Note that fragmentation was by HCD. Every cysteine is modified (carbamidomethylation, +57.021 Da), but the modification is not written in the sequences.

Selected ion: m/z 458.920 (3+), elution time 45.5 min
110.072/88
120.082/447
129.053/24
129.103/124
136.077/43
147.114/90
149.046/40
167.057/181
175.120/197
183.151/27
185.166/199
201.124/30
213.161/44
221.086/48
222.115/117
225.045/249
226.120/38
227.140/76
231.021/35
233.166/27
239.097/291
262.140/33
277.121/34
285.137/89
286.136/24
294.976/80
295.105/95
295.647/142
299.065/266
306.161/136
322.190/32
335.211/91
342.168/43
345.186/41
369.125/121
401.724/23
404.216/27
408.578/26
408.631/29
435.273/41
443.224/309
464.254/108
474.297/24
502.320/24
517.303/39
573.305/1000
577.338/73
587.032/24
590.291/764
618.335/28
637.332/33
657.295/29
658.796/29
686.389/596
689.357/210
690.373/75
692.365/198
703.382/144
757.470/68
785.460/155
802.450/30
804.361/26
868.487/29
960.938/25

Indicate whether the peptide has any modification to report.
No, none to report.

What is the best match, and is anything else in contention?
RLTSDLVFHMR
Reliability: 99%
Other contenders: none in contention

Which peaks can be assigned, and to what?
y1 (175.12); y2 (306.16); y3 (443.22); y3 2+ (222.12); y4 (590.29); y4 2+ (295.65); y5 (689.36); y5 2+ (345.19); y6 (802.45); y6 2+ (401.72); b5 (573.31); b6 (686.39); b7 (785.46); int LV-CO (185.17); int LV (213.16); int FH (285.14); imm. H (110.07); imm. F (120.08)

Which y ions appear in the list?
y1, y2, y3, y4, y5 and y6.